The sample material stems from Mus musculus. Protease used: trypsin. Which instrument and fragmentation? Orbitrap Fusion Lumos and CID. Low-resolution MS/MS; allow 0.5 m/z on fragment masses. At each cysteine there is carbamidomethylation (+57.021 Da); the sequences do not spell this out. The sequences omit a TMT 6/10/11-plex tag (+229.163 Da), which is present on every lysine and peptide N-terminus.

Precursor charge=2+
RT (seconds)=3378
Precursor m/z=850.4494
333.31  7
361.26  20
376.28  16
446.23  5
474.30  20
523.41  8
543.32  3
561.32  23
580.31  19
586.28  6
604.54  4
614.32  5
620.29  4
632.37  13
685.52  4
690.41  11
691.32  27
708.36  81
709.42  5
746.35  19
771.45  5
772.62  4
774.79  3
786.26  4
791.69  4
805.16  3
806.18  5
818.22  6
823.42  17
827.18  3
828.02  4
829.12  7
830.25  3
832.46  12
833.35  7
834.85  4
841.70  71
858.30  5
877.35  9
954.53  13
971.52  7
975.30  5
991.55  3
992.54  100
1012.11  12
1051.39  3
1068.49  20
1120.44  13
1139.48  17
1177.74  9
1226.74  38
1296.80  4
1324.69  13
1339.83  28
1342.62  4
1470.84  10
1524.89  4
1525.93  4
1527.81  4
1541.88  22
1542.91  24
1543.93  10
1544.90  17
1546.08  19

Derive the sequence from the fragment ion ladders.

A neutral mass of 1698.884 Da follows from the precursor at m/z 850.4494 with charge 2+.

The y ladder begins at 19.018 (water plus a proton) and is read from the C-terminus:
y1 376.28: +357.26 = K(+229.16)
y2 523.41: +147.13 = F
y3 580.31: +56.90 = G
y4 708.36: +128.05 = Q
y5 823.42: +115.06 = D
y6 954.53: +131.11 = M
y7 1068.49: +113.96 = N
y8 1139.48: +70.99 = A
y9 1226.74: +87.26 = S
y10 1339.83: +113.09 = L/I
Subtracting the last y ion from MH+: 360.06 = M with the terminal +229.16

Starting from a proton (1.007), the b series reads from the N-terminus:
b1 361.26: +360.25 = M with the terminal +229.16
b2 474.30: +113.04 = L/I
b3 561.32: +87.02 = S
b4 632.37: +71.05 = A
b5 746.35: +113.98 = N
b6 877.35: +131.00 = M
b7 992.54: +115.19 = D
b8 1120.44: +127.90 = Q
b9 1177.74: +57.30 = G
b10 1324.69: +146.95 = F
Between the last b ion and the whole peptide (MH+ - H2O): 357.19 = K(+229.16)

The spectrum matches MLSANMDQGFK, whose calculated mass is 1698.884 Da. The ladders do not distinguish L from I.

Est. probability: 0.99
Interpreted peaks:
b7 992.54
y4 708.36
parent-H2O^2+ 841.70
y9 1226.74
y10 1339.83
y4-NH3 691.32
b3 561.32
b1 361.26
b2 474.30
y7 1068.49
b5 746.35
y3 580.31
y8 1139.48
y5 823.42
y1 376.28
b4 632.37
y6 954.53
b10 1324.69
b8 1120.44
y4-H2O 690.41
b6 877.35
b9 1177.74
y2 523.41
a1 333.31
b4-H2O 614.32
y4 M+1 709.42
b7-NH3 975.30
a2 446.23
y7-NH3 1051.39
b3-H2O 543.32